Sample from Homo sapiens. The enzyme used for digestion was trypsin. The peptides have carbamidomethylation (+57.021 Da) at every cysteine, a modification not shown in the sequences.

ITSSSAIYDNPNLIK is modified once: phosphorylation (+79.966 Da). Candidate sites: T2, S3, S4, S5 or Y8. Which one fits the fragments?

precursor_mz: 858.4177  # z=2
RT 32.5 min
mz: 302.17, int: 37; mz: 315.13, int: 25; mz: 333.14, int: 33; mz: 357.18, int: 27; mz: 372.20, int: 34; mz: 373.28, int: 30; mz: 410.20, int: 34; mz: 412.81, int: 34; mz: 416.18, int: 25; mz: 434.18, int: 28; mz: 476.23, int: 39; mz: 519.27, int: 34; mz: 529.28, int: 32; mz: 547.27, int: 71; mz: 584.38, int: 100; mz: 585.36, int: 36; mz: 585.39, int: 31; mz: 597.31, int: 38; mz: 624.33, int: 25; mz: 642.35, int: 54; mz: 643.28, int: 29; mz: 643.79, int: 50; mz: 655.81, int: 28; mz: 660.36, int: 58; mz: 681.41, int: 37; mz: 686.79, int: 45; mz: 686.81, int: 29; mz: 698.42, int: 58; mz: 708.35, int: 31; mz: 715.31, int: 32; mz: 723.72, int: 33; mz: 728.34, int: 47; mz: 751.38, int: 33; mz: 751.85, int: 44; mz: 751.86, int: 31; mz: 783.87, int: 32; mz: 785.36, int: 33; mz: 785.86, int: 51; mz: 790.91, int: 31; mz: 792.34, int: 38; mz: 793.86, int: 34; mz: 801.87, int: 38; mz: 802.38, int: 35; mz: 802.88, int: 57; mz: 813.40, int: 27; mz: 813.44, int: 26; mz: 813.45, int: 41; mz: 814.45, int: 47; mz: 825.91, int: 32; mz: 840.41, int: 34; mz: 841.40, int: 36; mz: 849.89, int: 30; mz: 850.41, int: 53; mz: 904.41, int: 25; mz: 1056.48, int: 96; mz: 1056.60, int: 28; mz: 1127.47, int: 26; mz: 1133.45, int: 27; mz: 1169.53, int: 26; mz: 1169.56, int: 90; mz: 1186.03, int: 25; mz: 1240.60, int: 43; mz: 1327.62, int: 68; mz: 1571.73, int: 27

Y8 bears the modification, and the peptide is ITSSSAIY(+79.97)DNPNLIK. The ion evidence from b6 at 547.27, y8 at 1056.48 and y9 at 1169.56 matches a modified Y8 and not a modification on S5. Ion evidence (b6 at 547.27, y8 at 1056.48 and y9 at 1169.56) fits Y8, not S4. Ion evidence (b6 at 547.27, y8 at 1056.48 and y9 at 1169.56) fits Y8, not S3.

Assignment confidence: 99%
Explained peaks:
  302.17 b3
  373.28 y3
  476.23 b5
  547.27 b6
  584.38 y5
  642.35 b7-H2O
  655.81 y11-NH3(2+)
  660.36 b7
  698.42 y6
  801.87 y14(2+)
  813.45 y7
  849.89 parent-NH3(2+)
  1056.48 y8
  1169.56 y9
  1240.60 y10
  1327.62 y11